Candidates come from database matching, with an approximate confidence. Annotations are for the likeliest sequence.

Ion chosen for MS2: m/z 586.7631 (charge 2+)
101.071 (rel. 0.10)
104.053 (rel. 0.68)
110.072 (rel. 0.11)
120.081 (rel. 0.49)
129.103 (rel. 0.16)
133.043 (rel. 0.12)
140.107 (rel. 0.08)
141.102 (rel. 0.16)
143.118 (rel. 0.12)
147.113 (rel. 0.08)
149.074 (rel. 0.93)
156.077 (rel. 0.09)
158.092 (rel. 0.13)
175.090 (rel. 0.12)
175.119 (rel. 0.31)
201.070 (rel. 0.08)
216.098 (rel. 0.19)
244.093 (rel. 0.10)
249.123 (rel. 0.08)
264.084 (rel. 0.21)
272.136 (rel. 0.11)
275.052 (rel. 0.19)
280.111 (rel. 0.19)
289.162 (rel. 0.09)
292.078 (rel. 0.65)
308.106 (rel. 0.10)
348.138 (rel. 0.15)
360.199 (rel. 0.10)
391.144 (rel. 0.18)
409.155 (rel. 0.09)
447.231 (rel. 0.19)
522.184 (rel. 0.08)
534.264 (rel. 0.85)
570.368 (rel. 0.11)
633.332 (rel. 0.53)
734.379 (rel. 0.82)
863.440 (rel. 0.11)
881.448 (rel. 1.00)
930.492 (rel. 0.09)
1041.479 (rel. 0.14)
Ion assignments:
  175.119 y1
  289.162 y3
  360.199 y4
  447.231 y5
  534.264 y6
  633.332 y7
  734.379 y8
  881.448 y9
  1041.479 y10
  292.078 b2
  158.092 y1-NH3
  272.136 y3-NH3
  863.440 y9-H2O
  522.184 b4-H2O
  264.084 a2
  216.098 internal SAG
  249.123 internal FT
  280.111 internal C[Carbamidomethyl]F-CO
  308.106 internal C[Carbamidomethyl]F
  391.144 internal C[Carbamidomethyl]FT-H2O
  409.155 internal C[Carbamidomethyl]FT
  104.053 immonium M
  120.081 immonium F
  133.043 immonium C(cam)
Proposed peptides:
#1 MC[Carbamidomethyl]FTVSSAGGR (0.99)
Mods: carbamidomethylation on C2
Molecular formula: C47H77N15O16S2
Calculated mass: 1171.5114 Da
Mass error: +0.2 ppm
Share of listed intensity explained: 74%
Bonds covered: 9 of 10
Measured neutral mass: 1171.512 Da

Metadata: Origin (species): Methylomonas sp. The sample: strain: DH-1; material: cells; medium: nitrate mineral salts medium with 20% methane. Protease used: trypsin. Instrument used: Q Exactive Plus. Fragmentation used: HCD.